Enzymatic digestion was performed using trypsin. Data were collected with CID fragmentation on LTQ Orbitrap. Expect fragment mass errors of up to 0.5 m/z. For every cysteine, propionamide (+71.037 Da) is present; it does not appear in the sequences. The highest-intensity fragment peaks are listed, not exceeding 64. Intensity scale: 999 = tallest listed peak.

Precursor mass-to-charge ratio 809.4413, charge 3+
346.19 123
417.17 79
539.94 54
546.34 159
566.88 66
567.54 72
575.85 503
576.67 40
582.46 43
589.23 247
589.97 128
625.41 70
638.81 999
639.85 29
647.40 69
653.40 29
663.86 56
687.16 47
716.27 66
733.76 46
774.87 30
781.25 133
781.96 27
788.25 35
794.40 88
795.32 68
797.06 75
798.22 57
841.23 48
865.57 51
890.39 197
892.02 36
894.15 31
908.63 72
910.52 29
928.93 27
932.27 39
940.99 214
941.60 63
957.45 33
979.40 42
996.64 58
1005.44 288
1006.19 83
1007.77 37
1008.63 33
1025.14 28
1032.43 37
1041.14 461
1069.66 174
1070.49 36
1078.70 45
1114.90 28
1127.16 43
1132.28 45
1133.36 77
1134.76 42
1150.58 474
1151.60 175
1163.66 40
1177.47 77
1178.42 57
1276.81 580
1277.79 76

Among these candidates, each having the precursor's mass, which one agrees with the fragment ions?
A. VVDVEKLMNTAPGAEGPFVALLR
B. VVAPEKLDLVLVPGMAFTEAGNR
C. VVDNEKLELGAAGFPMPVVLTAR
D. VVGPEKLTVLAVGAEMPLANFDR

Answer: B (VVAPEKLDLVLVPGMAFTEAGNR). b and y ions matched in the spectrum: 5 for A, 26 for B, 3 for C and 7 for D.

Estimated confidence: near certain
Peaks accounted for: 346.19 is y3 | 417.17 is y4 | 546.34 is y5 | 647.40 is y6 | 794.40 is y7 | 865.57 is y8 | 1150.58 is y11 | 575.85 is y11++ | 625.41 is y12++ | 589.23 is b11++ | 1276.81 is b12 | 638.81 is b12++ | 781.25 is b15++ | 890.39 is b17++ | 940.99 is b18++ | 1005.44 is b19++ | 1041.14 is b20++ | 1069.66 is b21++ | 1151.60 is y11 isotope | 1277.79 is b12 isotope